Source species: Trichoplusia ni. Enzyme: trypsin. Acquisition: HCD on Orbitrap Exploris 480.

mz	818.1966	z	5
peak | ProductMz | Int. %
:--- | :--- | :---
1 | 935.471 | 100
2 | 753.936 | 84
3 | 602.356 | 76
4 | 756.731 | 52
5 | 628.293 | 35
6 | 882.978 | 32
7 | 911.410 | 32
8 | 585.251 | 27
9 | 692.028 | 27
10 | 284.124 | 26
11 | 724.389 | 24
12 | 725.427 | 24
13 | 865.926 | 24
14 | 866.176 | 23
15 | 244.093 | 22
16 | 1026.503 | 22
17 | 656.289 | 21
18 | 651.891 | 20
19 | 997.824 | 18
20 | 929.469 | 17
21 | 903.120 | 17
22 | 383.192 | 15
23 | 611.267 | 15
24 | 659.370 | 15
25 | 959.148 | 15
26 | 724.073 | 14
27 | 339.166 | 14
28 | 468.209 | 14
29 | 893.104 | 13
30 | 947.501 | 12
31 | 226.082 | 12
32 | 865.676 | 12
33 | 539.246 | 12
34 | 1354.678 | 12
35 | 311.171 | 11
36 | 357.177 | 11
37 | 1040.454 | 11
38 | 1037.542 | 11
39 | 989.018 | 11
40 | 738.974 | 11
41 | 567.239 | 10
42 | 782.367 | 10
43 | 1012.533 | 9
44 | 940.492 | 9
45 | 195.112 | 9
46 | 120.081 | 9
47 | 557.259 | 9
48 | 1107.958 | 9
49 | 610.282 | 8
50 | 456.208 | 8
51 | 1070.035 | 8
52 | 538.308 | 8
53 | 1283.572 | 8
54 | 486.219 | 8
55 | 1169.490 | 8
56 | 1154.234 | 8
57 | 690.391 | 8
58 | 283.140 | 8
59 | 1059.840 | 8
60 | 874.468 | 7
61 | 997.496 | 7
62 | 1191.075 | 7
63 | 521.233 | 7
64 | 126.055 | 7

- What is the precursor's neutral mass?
  4085.947 Da. Working: subtract the proton mass 1.00728 from the m/z, then multiply by 5.

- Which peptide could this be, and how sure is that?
  ENIEAAPGEVSDAPPTKQDDEEEEGFVPVISHGRRPGK (firm)

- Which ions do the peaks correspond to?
  - 602.356: y11^2
- 651.891: y12^2
- 725.427: y13^2
- 753.936: y14^2
- 882.978: y16^2
- 947.501: y17^2
- 1191.075: y21^2
- 903.120: y24^3
- 935.471: y25^3
- 959.148: y26^3
- 997.496: y27^3
- 1026.503: y28^3
- 244.093: b2
- 357.177: b3
- 486.219: b4
- 557.259: b5
- 628.293: b6
- 782.367: b8
- 911.410: b9
- 1283.572: b13
- 874.468: y16-NH3^2
- 226.082: b2-H2O
- 339.166: b3-H2O
- 468.209: b4-H2O
- 539.246: b5-H2O
- 610.282: b6-H2O
- 611.267: b6-NH3
- 195.112: internal PP
- 284.124: internal PGE
- 383.192: internal PGEV
- 585.251: internal PGEVSD
- 120.081: imm. F
- 997.824: y27^3 iso1

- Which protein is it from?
  La-related protein 1-like (LOC113508673, A0A7E5X2W4), residues 65 to 102.